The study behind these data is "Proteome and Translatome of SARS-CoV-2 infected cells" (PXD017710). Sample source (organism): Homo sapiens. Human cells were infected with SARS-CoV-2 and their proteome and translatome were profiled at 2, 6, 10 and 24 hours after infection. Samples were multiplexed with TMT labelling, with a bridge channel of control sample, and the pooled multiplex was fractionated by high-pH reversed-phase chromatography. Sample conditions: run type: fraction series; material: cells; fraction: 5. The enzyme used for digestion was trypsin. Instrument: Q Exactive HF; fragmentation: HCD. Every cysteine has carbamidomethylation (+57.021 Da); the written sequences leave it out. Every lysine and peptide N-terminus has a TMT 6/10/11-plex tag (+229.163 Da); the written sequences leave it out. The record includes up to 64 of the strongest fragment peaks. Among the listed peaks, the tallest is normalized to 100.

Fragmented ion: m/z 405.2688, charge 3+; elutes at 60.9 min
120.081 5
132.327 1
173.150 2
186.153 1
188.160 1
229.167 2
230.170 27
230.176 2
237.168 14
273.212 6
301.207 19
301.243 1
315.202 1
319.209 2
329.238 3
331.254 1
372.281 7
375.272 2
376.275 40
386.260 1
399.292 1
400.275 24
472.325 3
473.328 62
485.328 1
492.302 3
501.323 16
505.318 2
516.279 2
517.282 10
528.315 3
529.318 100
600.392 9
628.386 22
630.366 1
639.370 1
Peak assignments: 376.275: y1 +K | 473.328: y2 +P | 237.168: y2++ | 229.167: y4+++ +VL | 301.207: b1 +A | 400.275: b2 +V | 529.318: b3 +E | 628.386: b4 +V | 273.212: a1 | 372.281: a2 | 501.323: a3 | 600.392: a4 | 230.170: cleaved tag
ID: AVEVLPK (99%)
Modified residues: only the fixed ones | Formula: C51[13C]8H102N10[15N]2O14 | Matched intensity: 87% | Cleavages seen: 6 of 6 | Source protein: Gelsolin (GSN, P06396) | Species: Homo sapiens